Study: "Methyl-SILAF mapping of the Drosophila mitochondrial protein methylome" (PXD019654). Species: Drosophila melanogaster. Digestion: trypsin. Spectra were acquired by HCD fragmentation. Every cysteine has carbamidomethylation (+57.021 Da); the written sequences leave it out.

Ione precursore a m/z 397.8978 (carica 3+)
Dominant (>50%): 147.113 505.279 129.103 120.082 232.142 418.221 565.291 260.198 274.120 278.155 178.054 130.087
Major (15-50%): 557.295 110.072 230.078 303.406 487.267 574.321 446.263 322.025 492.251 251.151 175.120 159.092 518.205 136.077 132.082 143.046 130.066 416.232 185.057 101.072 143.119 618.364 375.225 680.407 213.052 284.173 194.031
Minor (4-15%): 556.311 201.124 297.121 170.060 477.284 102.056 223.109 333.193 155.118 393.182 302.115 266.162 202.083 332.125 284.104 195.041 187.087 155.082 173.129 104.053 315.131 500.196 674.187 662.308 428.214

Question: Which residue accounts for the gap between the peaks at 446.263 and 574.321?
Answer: Gap of 128.058 observed, consistent with residue mass 128.059 for glutamine (Q).

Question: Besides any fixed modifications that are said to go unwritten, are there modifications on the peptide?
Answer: Negative.

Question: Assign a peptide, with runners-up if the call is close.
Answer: KGFTAIQADLK - 0.99

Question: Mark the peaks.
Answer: 147.113 = y(1), 505.279 = b(5), 129.103 = y(1)-18, 120.082 = immonium F, 260.198 = y(2), 130.087 = y(1)-17, 557.295 = y(5)-17, 487.267 = b(5)-18, 574.321 = y(5), 446.263 = y(4), 416.232 = b(4)-18, 101.072 = immonium Q, 618.364 = b(6), 375.225 = y(3), 556.311 = y(5)-18, 477.284 = a(5), 333.193 = b(3), 315.131 = int QAD, 428.214 = int IQAD

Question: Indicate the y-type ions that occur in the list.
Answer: y1, y2, y3, y4 and y5.

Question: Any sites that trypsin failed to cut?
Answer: It contains 1, located after K1.

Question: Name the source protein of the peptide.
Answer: polyribonucleotide nucleotidyltransferase (PNPase, Q5U1D1), residues 551 to 561.

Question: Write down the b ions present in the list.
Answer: b3, b5 and b6.